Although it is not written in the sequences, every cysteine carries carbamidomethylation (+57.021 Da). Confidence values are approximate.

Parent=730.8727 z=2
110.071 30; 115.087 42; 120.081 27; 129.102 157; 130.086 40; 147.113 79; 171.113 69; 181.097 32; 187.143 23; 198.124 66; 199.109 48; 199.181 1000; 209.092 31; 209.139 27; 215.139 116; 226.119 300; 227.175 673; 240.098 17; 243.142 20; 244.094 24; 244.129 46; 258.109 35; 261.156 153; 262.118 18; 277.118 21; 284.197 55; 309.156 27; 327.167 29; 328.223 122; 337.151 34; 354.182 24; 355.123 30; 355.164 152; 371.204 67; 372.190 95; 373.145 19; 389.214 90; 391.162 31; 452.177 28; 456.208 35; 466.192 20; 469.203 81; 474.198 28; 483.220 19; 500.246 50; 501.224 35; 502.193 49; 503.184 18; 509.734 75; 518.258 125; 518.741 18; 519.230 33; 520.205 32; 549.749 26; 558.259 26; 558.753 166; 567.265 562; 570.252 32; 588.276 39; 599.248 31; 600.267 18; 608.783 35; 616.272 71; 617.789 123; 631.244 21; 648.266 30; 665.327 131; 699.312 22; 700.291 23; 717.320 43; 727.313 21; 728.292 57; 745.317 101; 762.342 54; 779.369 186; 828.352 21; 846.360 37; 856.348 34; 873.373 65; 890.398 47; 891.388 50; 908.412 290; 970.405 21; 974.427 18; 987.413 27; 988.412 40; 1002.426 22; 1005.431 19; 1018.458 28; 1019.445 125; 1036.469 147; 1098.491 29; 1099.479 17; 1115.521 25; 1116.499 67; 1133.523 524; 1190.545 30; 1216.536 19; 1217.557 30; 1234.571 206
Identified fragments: 147.113 is y1, 261.156 is y2, 389.214 is y3, 518.258 is y4, 665.327 is y5, 779.369 is y6, 908.412 is y7, 1036.469 is y8, 518.741 is y8++, 1133.523 is y9, 567.265 is y9++, 1234.571 is y10, 617.789 is y10++, 227.175 is b2, 328.223 is b3, 129.102 is y1-H2O, 130.086 is y1-NH3, 244.129 is y2-NH3, 371.204 is y3-H2O, 372.190 is y3-NH3, 500.246 is y4-H2O, 762.342 is y6-NH3, 890.398 is y7-H2O, 891.388 is y7-NH3, 1018.458 is y8-H2O, 1019.445 is y8-NH3, 509.734 is y8-H2O++, 1115.521 is y9-H2O, 1116.499 is y9-NH3, 558.259 is y9-H2O++, 558.753 is y9-NH3++, 608.783 is y10-H2O++, 199.181 is a2, 171.113 is int. TP-CO, 181.097 is int. TP-H2O, 187.143 is int. IT-CO, 198.124 is int. PQ-CO, 199.109 is int. TP, 215.139 is int. IT, 226.119 is int. PQ, 240.098 is int. QE-H2O, 244.094 is int. EN, 258.109 is int. QE, 262.118 is int. NF, 277.118 is int. FE, 309.156 is int. TPQ-H2O, 327.167 is int. TPQ, 337.151 is int. PQE-H2O, 355.164 is int. PQE, 391.162 is int. ENF, 456.208 is int. TPQE, 469.203 is int. PQEN, 520.205 is int. ENFE, 616.272 is int. PQENF, 745.317 is int. PQENFE, 120.081 is immonium F
Call: IITPQENFEQNK
Conf.: near certain
Competing matches: none close
Modified residues: none | Chemical formula: C64H101N17O22 | Mass error: +0.1 ppm | Explained intensity: 84% | Bonds covered: 10 of 11 | Neutral mass: 1459.731 Da

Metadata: Fragmented using HCD. Material: synthetic peptides.